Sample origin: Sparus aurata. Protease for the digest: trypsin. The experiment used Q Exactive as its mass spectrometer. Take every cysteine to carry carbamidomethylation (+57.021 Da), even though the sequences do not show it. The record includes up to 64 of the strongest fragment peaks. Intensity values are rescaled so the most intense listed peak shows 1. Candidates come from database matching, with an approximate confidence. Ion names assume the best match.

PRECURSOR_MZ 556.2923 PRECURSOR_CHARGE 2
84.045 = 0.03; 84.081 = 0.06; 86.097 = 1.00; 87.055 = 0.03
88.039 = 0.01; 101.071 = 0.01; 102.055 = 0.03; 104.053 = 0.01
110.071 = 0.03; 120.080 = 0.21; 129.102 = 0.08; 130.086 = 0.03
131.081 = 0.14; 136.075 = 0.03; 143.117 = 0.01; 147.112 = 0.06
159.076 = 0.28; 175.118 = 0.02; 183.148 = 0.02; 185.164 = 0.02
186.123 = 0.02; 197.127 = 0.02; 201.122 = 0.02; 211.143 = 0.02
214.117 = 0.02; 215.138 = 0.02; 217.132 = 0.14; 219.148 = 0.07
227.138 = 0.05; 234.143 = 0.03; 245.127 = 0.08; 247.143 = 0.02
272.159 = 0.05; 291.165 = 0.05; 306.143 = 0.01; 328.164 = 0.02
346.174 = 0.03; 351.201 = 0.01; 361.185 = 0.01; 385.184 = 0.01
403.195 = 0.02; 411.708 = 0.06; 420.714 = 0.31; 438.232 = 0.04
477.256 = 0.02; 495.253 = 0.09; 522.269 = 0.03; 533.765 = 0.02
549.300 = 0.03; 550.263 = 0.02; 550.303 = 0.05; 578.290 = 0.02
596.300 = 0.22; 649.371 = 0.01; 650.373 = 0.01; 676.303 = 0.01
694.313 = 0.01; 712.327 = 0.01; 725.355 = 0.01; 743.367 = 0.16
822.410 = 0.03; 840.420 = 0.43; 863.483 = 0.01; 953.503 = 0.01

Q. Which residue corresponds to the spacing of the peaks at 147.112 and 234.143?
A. Measured gap 87.031 versus residue mass 87.032: a match to serine (S).

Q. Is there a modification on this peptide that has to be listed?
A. No, none.

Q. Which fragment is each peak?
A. 147.112 y1, 234.143 y2, 291.165 y3, 438.232 y4, 495.253 y5, 596.300 y6, 743.367 y7, 840.420 y8, 420.714 y8(2+), 953.503 y9, 477.256 y9(2+), 159.076 b2, 272.159 b3, 129.102 y1-H2O, 130.086 y1-NH3, 578.290 y6-H2O, 725.355 y7-H2O, 822.410 y8-H2O, 411.708 y8-H2O(2+), 351.201 b4-H2O, 131.081 a2, 183.148 internal-LP-CO, 211.143 internal-LP, 217.132 internal-PF-CO, 245.127 internal-PF, 306.143 internal-FTG, 328.164 internal-PFT-H2O, 346.174 internal-PFT, 403.195 internal-PFTG, 550.263 internal-PFTGF, 84.081 immonium K-NH3, 86.097 immonium L/I, 120.080 immonium F

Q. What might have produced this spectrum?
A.
* SALPFTGFGSK | near certain

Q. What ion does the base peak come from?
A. At m/z 86.097: immonium L/I, corresponding to the immonium ion of leucine or isoleucine.

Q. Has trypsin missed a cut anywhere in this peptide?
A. Missed sites: 0.

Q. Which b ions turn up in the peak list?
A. b2 and b3.